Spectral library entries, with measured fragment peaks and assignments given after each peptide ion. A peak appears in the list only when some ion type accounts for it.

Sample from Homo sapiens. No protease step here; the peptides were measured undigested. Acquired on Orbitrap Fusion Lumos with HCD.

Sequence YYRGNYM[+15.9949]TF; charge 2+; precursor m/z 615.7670
<peaks>
120.081	47.14% [Imm-F]
136.076	88.96% [Imm-Y]
166.086	54.88% [y_1]
249.123	23.83% [y_2-H2O]
250.119	19.91% [NY-CO internal]
267.134	64.89% [y_2]
278.114	10.74% [NY internal]
299.138	18.12% [a_2]
483.235	10.74% [b_3]
626.306	10.74% [a_5]
654.298	43.85% [b_5]
789.367	55.13% [a_6]
817.362	100.00% [b_6]
900.400	42.97% [b_7-CH4SO]
964.398	75.98% [b_7]
1065.444	14.84% [b_8]
</peaks>
Estimated probability: 0.99

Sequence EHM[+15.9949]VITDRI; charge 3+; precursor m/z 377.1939
<peaks>
110.071	23.22% [Imm-H]
132.102	18.70% [y_1]
249.098	17.96% [b_2-H2O]
267.109	21.29% [b_2]
271.177	10.91% [y_2-NH3]
288.203	20.14% [y_2]
350.145	10.61% [b_3-CH4SO]
396.133	39.10% [b_3-H2O]
403.230	16.88% [y_3]
414.144	40.92% [b_3]
495.203	10.14% [b_4-H2O]
504.278	100.00% [y_4]
513.211	16.30% [b_4]
</peaks>
Estimated probability: 0.99